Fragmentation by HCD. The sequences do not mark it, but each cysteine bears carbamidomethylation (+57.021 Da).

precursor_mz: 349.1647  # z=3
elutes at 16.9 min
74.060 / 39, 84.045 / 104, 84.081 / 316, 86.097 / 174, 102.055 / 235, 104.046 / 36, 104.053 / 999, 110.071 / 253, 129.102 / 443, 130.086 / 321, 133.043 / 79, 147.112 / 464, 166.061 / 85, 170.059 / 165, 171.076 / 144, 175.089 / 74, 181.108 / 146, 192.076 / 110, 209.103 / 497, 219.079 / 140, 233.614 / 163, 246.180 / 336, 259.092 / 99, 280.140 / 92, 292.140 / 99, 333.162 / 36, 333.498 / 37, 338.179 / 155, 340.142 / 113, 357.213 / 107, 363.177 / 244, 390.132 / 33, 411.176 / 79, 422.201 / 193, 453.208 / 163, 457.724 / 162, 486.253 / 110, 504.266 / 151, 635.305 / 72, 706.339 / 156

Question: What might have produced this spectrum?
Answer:
1) MAHAMEEVK [confident, 99%]

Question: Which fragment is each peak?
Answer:
m/z 147.112: y1
m/z 74.060: y1(2+)
m/z 246.180: y2
m/z 504.266: y4
m/z 635.305: y5
m/z 706.339: y6
m/z 422.201: y7(2+)
m/z 457.724: y8(2+)
m/z 340.142: b3
m/z 411.176: b4
m/z 129.102: y1-H2O
m/z 130.086: y1-NH3
m/z 357.213: y3-H2O
m/z 486.253: y4-H2O
m/z 175.089: a2
m/z 181.108: internal AH-CO
m/z 209.103: internal AH
m/z 259.092: internal EE
m/z 280.140: internal AHA
m/z 390.132: internal MEE
m/z 84.045: Imm-E-H2O
m/z 84.081: Imm-K-NH3
m/z 102.055: Imm-E
m/z 104.053: Imm-M
m/z 110.071: Imm-H

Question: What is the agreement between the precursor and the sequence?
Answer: Taking 349.1650 as the calculated m/z, the error equals -0.9 ppm.